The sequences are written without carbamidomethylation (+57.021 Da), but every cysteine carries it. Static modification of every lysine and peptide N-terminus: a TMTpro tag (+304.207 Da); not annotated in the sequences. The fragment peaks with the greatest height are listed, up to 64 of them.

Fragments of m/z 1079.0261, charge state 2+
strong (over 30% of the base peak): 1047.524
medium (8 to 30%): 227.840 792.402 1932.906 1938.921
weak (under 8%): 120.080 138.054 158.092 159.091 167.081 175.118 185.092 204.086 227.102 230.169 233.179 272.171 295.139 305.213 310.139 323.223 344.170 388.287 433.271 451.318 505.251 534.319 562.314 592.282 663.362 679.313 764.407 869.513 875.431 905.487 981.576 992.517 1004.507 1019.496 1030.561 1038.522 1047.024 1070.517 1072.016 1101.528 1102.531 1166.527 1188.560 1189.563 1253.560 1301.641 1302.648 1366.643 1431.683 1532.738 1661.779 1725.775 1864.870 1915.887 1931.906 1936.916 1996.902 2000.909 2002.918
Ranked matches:
1. QETELSPEM[Oxidation]ISSGSWR (firm)
Modified residues: oxidation on M9 | Chemical formula: C85[13C]7H146N22[15N]2O33S | Precursor mass error: -0.2 ppm | Intensity explained: 30% | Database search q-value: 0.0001 | Protein match: Phenylalanine--tRNA ligase alpha subunit (FARSA, Q9Y285) | Neutral mass: 2156.038 Da | Order not fixed by the main ion series: P7-I10, G13-W15
Matched peaks:
  158.092 y1-NH3
  159.091 immonium W
  175.118 y1
  305.213 cleaved tag
  344.170 y2-NH3
  433.271 b1
  505.251 y4
  534.319 a2
  562.314 b2
  592.282 y5
  663.362 b3
  679.313 y6
  764.407 a4
  792.402 b4
  875.431 y8-CH4SO
  905.487 b5
  992.517 b6
  1047.024 precursor-CH4SO++
  1070.517 precursor-NH3++
  1101.528 y10-CH4SO
  1102.531 y10-CH4SO isotope
  1188.560 y11-CH4SO
  1189.563 y11-CH4SO isotope
  1301.641 y12-CH4SO
  1302.648 y12-CH4SO isotope

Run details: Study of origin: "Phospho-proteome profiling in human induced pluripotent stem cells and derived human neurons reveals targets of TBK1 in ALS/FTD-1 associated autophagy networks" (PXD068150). The sample was taken from Homo sapiens. Conditions of this sample: method: TMTpro 18-plex, Orbitrap HCD MS2. Proteins were subjected to digestion with trypsin. Tandem mass spectra were obtained by HCD.